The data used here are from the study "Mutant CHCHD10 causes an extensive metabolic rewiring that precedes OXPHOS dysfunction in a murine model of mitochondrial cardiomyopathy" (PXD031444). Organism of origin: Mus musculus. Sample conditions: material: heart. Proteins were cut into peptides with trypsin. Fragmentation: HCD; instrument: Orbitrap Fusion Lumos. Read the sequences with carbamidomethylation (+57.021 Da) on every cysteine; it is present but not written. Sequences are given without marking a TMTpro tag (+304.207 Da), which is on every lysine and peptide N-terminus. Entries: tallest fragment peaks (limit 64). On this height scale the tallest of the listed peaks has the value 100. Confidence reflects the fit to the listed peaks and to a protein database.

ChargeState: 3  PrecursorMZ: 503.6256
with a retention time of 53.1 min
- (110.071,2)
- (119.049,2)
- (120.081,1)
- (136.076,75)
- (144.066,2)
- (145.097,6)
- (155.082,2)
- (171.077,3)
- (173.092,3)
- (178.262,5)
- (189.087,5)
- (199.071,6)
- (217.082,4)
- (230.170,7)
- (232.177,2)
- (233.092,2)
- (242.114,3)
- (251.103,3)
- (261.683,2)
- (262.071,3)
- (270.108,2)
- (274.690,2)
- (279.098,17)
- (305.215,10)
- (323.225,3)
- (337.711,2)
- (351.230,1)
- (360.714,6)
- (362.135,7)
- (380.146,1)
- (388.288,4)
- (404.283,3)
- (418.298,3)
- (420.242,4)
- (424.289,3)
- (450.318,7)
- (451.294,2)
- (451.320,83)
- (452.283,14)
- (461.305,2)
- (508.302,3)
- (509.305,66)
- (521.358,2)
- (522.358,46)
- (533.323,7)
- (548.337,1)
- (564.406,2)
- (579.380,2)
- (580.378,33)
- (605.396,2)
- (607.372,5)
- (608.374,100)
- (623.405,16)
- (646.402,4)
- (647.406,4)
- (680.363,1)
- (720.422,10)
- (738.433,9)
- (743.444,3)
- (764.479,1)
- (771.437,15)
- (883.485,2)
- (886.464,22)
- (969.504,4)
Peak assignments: 451.320 -> y1 | 522.358 -> y2 | 261.683 -> y2++ | 623.405 -> y3 | 738.433 -> y4 | 452.283 -> b1 | 509.305 -> b2 | 608.374 -> b3 | 771.437 -> b4 | 886.464 -> b5 | 605.396 -> y3-H2O | 720.422 -> y4-H2O | 360.714 -> y4-H2O++ | 883.485 -> y5-H2O | 969.504 -> b6-H2O | 424.289 -> a1 | 580.378 -> a3 | 743.444 -> a4 | 145.097 -> internal-TA-CO | 155.082 -> internal-TA-H2O | 173.092 -> internal-TA | 189.087 -> internal-DT-CO | 199.071 -> internal-DT-H2O | 217.082 -> internal-DT | 251.103 -> internal-YD-CO | 279.098 -> internal-YD | 362.135 -> internal-YDT-H2O | 380.146 -> internal-YDT | 120.081 -> immonium F | 136.076 -> immonium Y | 305.215 -> intact tag
Candidate peptides:
1) FGVYDTAK 0.99
Molecular formula: C58[13C]14H111N11[15N]4O19 | Calculated monoisotopic mass: 1507.8532 Da | Mass error: +1.2 ppm | Share of listed intensity explained: 85% | Source protein: ADP/ATP translocase 1 (Slc25a4, P48962) | Species: Mus musculus | Neutral mass: 1507.855 Da | Peptide ends: one end was not made by the enzyme | Order taken from the database: none